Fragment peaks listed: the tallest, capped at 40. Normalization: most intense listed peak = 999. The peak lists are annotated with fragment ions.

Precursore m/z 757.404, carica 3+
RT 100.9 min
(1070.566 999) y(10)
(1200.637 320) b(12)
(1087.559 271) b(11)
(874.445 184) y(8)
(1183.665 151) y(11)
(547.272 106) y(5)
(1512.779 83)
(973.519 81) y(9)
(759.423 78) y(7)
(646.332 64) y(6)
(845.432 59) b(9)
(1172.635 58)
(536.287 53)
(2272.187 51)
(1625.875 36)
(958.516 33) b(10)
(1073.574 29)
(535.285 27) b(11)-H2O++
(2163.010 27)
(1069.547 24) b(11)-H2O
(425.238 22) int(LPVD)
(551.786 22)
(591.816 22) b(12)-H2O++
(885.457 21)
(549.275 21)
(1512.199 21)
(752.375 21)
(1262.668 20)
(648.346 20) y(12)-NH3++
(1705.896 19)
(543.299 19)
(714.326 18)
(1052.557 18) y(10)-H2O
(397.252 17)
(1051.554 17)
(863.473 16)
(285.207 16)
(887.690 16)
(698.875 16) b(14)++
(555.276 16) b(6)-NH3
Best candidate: GKVASESVSLELPVDIVPDSTK
Conf.: high, 90%
Formula: C99H168N24O36; Share of listed intensity explained: 81%; Bonds covered: 9 of 21; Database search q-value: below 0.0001; From protein: Alpha-2-macroglobulin-like protein 1 (A2ML1, A8K2U0); Taxon: Homo sapiens; Residues whose order the peaks leave open: G1-S9, P18-K22

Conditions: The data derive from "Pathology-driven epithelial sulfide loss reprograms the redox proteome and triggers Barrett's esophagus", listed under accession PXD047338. The sample under study is from Homo sapiens. Experimental condition: material: esophageal biopsy. The protein sample was treated with trypsin for digestion. Measured on timsTOF Pro 2.